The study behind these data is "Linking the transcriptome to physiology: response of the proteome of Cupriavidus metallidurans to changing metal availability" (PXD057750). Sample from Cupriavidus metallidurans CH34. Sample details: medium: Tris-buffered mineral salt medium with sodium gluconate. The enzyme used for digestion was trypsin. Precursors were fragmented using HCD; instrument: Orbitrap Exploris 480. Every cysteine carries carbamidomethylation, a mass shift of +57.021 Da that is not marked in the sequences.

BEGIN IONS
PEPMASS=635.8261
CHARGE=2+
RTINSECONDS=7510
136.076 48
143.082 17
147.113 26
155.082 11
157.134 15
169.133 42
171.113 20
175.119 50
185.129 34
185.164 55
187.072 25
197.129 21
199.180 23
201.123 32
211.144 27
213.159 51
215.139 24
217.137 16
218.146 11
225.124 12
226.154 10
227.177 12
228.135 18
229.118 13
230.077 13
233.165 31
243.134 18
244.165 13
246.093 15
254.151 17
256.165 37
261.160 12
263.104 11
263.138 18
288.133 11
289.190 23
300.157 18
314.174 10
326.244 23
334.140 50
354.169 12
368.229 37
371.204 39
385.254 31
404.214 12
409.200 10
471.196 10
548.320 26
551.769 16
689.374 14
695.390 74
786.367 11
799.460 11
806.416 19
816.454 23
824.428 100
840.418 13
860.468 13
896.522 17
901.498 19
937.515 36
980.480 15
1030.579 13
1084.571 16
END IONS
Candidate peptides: {"ADFLEFYPLR": "confident"}
PTMs: none | Cleavages seen: 7 of 9 | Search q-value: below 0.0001 | Protein: UDP-N-acetylenolpyruvoylglucosamine reductase (murB, Q1LJA3) | Species: Cupriavidus metallidurans
Explained peaks: 136.08 (immonium Y), 175.12 (y1), 187.07 (b2), 334.14 (b3), 368.23 (y3-NH3), 385.25 (y3), 548.32 (y4), 695.39 (y5), 806.42 (y6-H2O), 824.43 (y6), 937.52 (y7), 1084.57 (y8)